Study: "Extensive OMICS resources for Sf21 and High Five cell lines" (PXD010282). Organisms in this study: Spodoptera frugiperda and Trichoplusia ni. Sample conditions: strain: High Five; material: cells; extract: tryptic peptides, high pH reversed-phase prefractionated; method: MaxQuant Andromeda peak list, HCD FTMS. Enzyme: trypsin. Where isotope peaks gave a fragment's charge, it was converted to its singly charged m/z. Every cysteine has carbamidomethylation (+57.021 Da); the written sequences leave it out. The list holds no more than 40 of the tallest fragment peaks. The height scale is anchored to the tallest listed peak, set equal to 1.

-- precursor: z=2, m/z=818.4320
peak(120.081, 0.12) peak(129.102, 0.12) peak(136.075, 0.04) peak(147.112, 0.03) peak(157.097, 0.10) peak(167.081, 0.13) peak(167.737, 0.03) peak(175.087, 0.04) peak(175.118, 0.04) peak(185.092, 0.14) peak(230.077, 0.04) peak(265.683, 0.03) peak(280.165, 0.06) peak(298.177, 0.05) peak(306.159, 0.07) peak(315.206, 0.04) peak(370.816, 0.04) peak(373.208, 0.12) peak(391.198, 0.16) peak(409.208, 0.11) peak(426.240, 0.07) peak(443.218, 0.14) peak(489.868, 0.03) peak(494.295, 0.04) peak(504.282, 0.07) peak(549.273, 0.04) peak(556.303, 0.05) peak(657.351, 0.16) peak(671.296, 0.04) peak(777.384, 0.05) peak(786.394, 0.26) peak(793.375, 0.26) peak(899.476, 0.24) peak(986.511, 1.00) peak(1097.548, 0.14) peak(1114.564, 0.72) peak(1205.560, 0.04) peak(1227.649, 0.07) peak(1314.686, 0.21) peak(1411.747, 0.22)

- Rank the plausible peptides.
  (-17.03)-QLPSLQSLETLHMR
How sure: confident
Alternatives: -

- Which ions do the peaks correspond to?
  986.511 = y8; 1114.564 = y9; 786.394 = y6; 899.476 = y7; 1411.747 = y12; 1314.686 = y11; 657.351 = y5; 391.198 = b4-18; 443.218 = y3; 1097.548 = y9-17; 185.092 = internal-PS; 167.081 = internal-PS-18; 409.208 = b4; 157.097 = internal-PS-28; 504.282 = b5-18; 306.159 = y2; 1227.649 = y10; 280.165 = internal-LPS-18; 298.177 = internal-LPS; 556.303 = y4; 175.118 = y1; 549.273 = y9-17(2+)

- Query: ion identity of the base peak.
  The ion observed at m/z 986.511 is y8. It represents the last 8 residues (SLETLHMR), charge 1+.

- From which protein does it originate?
  Protein flightless-1 (LOC113502210, A0A7E5WH38, Trichoplusia ni), residues 193 to 206.

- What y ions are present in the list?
  y1, y2, y3, y4, y5, y6, y7, y8, y9, y10, y11 and y12.